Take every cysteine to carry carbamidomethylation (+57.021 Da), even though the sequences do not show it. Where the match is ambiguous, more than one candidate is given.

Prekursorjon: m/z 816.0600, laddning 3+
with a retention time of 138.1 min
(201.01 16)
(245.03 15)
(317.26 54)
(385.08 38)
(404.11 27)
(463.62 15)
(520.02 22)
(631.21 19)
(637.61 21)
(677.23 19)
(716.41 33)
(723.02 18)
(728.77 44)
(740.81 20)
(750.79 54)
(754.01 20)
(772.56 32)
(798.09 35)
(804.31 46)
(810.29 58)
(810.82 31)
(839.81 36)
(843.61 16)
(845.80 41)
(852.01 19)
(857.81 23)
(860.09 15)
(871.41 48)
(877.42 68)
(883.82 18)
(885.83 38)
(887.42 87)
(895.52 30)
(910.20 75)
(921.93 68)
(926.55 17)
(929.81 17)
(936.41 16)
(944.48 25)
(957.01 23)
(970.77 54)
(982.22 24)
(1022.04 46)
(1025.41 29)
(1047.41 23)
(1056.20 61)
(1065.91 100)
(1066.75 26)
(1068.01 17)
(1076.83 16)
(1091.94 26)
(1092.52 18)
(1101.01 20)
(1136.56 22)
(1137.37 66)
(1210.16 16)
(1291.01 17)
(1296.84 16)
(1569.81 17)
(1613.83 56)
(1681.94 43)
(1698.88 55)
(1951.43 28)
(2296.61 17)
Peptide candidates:
  ALEAVTNAAESDGNLLEACISAAR: 90%
Molecular formula: C100H168N30O39S | Monoisotopic mass: 2445.1806 Da | Error: -9.1 ppm | Bonds covered: 11 of 23 | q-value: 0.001 | Source protein: methylmalonyl-CoA mutase (sbm, A0A975BQT2) | Observed mass: 2445.158 Da
Assigned peaks: b21^2 1065.91, y8 877.42, precursor-H2O^3 810.29, b17 1698.88, b10 970.77, y3 317.26, b20^2 1022.04, b15^2 728.77, b4 385.08, b18^2 885.83, y4 404.11, b22-H2O^2 1091.94, y19^2 982.22, b23^2 1136.56, b22^2 1101.01, y6 677.23, b16 1569.81

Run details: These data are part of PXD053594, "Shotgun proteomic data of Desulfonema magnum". Sample organism: Desulfonema magnum str. Montpellier. Experimental condition: material: cells; medium: succinate; extract: whole-cell lysate, in-solution tryptic digest (shotgun). Digestion was done with trypsin. Instrument for these spectra: Bruker Daltonics amaZon series. The fragment scans are low resolution (about ±0.5 m/z).